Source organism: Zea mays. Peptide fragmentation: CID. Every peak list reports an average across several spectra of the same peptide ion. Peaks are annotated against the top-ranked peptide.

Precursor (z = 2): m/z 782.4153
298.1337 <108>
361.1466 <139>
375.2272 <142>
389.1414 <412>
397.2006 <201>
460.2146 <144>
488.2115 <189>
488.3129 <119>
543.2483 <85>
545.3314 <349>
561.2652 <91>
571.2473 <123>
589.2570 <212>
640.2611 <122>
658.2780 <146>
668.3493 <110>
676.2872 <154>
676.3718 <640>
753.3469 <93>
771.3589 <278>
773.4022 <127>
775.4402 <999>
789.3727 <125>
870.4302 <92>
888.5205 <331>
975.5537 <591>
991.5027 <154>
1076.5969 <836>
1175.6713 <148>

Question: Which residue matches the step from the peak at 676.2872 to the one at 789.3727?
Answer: They sit 113.0855 apart, and that matches leucine or isoleucine (L/I) (residue mass 113.0841).

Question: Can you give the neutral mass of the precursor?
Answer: 1562.816 Da = 2 × (m/z − 1.00728).

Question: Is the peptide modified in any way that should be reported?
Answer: Yes. On the peptide: carbamidomethylation on C3.

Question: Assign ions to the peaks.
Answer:
375.23 y3 +LSR
488.31 y4 +L
545.33 y5 +G
676.37 y6 +M
775.44 y7 +V
888.52 y8 +I
975.55 y9 +S
1076.60 y10 +T
1175.67 y11 +V
668.35 y12++ +C(cam)
389.14 b3 +LDC(cam)
488.21 b4 +V
589.26 b5 +T
676.29 b6 +S
789.37 b7 +I
571.25 b5-H2O
658.28 b6-H2O
771.36 b7-H2O
870.43 b8-H2O
361.15 a3
460.21 a4
561.27 a5
773.40 parent-H2O++

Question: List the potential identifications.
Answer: LDC(cam)VTSIVMGLLSR (near certain)

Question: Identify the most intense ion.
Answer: The peak at m/z 775.4402 belongs to y7, i.e. the last 7 residues (VMGLLSR), charge 1+.

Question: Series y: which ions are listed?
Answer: y3, y4, y5, y6, y7, y8, y9, y10, y11 and y12.

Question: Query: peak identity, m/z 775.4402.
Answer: At m/z 775.4402 the ion is y7, which denotes the last 7 residues (VMGLLSR), charge 1+.

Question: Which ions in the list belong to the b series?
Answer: b3, b4, b5, b6 and b7.